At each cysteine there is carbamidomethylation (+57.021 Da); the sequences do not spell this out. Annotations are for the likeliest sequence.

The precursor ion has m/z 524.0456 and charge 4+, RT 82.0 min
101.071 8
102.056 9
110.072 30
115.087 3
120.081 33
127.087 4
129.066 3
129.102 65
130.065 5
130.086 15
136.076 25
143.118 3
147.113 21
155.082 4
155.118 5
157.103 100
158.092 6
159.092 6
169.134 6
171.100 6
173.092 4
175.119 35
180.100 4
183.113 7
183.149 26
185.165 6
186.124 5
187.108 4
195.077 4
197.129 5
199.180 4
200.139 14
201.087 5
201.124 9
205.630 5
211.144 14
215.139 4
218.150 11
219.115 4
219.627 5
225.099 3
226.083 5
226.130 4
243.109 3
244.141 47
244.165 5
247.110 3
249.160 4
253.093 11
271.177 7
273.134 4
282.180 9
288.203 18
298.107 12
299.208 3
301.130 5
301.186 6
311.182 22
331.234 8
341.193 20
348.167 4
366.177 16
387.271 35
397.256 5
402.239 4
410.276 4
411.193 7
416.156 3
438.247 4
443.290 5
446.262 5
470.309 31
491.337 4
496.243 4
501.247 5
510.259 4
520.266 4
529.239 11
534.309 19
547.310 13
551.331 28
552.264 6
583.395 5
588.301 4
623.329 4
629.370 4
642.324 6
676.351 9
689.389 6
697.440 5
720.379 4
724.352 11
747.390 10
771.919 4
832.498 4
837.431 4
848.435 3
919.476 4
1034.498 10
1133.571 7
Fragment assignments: 102.056 immonium E; 129.102 y1-H2O; 130.086 y1-NH3; 147.113 y1; 171.100 b3²⁺; 200.139 y2-H2O; 201.124 y2-NH3; 218.150 y2; 219.627 b4²⁺; 226.130 b2-H2O; 244.141 b2; 282.180 internal-PLA; 299.208 internal-AKV; 331.234 y3; 341.193 b3; 410.276 internal-PLAK; 438.247 b4; 446.262 y4; 534.309 b5-NH3; 547.310 y5; 551.331 b5; 676.351 y6; 747.390 y7; 771.919 y15²⁺; 832.498 b8; 848.435 y8; 919.476 y9; 1034.498 y10; 1133.571 y11
Match: RSPPIPLAKVDATAETDLAK (0.99)
Elemental formula: C92H157N25O30 | Calculated monoisotopic mass: 2092.1528 Da | Intensity explained: 35% | Bonds covered: 16 of 19 | From protein: Protein disulfide-isomerase A4 (PDIA4, P13667) | Location: 226-245 | Measured neutral mass: 2092.153 Da | Residues whose order the peaks leave open: R1-S2, P6-A8

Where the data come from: The sample material stems from Homo sapiens. Sample conditions: material: primary fibroblasts; treatment: untreated control; extract: cytoplasmic fraction; method: LC-MS/MS data-dependent, Q Exactive, label-free. The digesting enzyme was trypsin. Fragment ions were generated by HCD.